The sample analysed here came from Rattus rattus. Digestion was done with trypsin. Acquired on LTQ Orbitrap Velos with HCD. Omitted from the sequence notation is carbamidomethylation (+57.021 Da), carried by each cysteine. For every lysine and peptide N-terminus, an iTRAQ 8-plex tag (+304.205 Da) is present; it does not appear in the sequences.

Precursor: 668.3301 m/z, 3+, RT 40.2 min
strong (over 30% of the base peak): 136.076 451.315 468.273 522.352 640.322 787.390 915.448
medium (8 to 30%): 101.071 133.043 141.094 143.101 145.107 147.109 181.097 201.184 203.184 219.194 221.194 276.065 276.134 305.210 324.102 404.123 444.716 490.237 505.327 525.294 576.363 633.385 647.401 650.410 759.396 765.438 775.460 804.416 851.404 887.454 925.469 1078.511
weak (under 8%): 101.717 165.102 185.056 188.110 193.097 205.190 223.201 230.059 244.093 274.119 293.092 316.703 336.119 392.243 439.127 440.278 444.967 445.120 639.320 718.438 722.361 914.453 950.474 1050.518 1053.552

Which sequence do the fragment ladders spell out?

For precursor m/z 668.3301 and charge 3+: neutral mass 2001.968 Da.

y series from the C-terminal end, starting value H2O + H+ (19.018):
y1 451.315: +432.297 = K(+304.21)
y2 522.352: +71.037 = A
y3 650.410: +128.058 = Q
y4 765.438: +115.028 = D
y5 925.469: +160.031 = C(+57.02)
Subtract the last y ion from the whole peptide (MH+): 1077.51 = a gap that this step does not resolve

From the N-terminus, the b series, with one proton (1.007) as its origin:
b1 468.273: +467.266 = Y with the terminal +304.21
b2 525.294: +57.021 = G
b3 640.322: +115.028 = D
b4 787.390: +147.068 = F
b5 915.448: +128.058 = Q
b6 1078.511: +163.063 = Y

Answer: the peptide is YGDFQYCDQAK, with calculated mass 2001.972 Da.

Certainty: 0.99
Fragment assignments: 101.071 Imm-Q; 133.043 Imm-C(cam); 136.076 Imm-Y; 244.093 DQ internal; 276.065 CD internal; 276.134 FQ internal; 305.210 tag ion; 324.102 YC internal; 404.123 CDQ internal; 439.127 YCD internal; 440.278 a_1; 451.315 y_1; 468.273 b_1; 505.327 y_2-NH3; 522.352 y_2; 525.294 b_2; 633.385 y_3-NH3; 640.322 b_3; 650.410 y_3; 759.396 a_4; 765.438 y_4; 787.390 b_4; 887.454 a_5; 915.448 b_5; 925.469 y_5; 1050.518 a_6; 1078.511 b_6